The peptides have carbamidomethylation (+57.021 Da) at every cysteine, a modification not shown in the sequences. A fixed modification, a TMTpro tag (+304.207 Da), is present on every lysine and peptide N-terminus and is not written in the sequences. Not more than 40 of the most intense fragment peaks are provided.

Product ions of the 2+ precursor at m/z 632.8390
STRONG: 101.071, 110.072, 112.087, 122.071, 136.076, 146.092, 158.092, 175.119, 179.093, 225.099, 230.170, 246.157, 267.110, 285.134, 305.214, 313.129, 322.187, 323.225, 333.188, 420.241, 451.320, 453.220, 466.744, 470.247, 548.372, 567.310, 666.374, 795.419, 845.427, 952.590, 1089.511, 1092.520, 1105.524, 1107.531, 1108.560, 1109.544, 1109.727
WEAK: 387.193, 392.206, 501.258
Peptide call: DFVEHSAR (good, 90%)
Modifications: only the fixed ones; Error: +8.1 ppm; Share of listed intensity explained: 48%; Source protein: Phosphoenolpyruvate carboxykinase [GTP], mitochondrial (PCK2, Q16822); Species: Homo sapiens
Peak assignments: 175.119 is y1, 246.157 is y2, 333.188 is y3, 470.247 is y4, 845.427 is y7, 420.241 is b1, 567.310 is b2, 666.374 is b3, 795.419 is b4, 466.744 is b5++, 158.092 is y1-NH3, 453.220 is y4-NH3, 501.258 is b6-H2O++, 225.099 is internal HS, 267.110 is internal EH, 110.072 is H immonium, 112.087 is R-NH3 immonium, 305.214 is whole tag

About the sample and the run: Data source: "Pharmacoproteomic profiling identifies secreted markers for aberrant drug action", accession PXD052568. The biological source of the sample is Homo sapiens. Sample details: strain: HepaRG. Proteins were digested with trypsin.